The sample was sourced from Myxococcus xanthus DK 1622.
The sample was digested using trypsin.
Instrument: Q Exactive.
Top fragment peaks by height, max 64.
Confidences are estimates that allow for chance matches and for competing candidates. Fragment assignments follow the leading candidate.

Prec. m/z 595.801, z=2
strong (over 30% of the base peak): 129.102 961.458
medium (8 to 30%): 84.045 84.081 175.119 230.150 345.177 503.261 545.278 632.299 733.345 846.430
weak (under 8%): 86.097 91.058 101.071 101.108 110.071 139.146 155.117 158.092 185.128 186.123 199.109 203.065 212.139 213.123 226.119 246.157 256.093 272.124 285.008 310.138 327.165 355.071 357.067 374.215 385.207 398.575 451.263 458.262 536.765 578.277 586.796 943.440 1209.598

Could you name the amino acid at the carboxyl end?
Arginine, i.e. R.

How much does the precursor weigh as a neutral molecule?
1189.587 Da, the result of (m/z minus 1.00728) times 2.

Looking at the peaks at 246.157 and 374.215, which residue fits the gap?
Subtraction gives 128.058, which matches the residue mass of glutamine (Q) (128.059).

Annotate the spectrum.
imm E-H2O at 84.045 | imm K-NH3 at 84.081 | imm L/I at 86.097 | imm Q at 101.071 | imm K at 101.108 | y1-NH3 at 158.092 | y1 at 175.119 | b2-H2O at 212.139 | b2-NH3 at 213.123 | b2 at 230.150 | y2 at 246.157 | b3-H2O at 327.165 | b3 at 345.177 | y3 at 374.215 | b4 at 458.262 | y4 at 503.261 | y9-NH3++ at 536.765 | y9++ at 545.278 | precursor-H2O++ at 586.796 | y5 at 632.299 | y6 at 733.345 | y7 at 846.430 | y8-H2O at 943.440 | y8 at 961.458

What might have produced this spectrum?
TKDLTEEQAR
Probability: 0.90

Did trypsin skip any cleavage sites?
The count is 1, after K2.

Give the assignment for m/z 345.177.
The m/z 345.177 peak is b3, meaning the first 3 residues (TKD), charge 1+.

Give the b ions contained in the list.
b2, b3 and b4.

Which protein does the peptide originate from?
Small ribosomal subunit protein uS13 (rpsM, Q1D751), residues 45 to 54.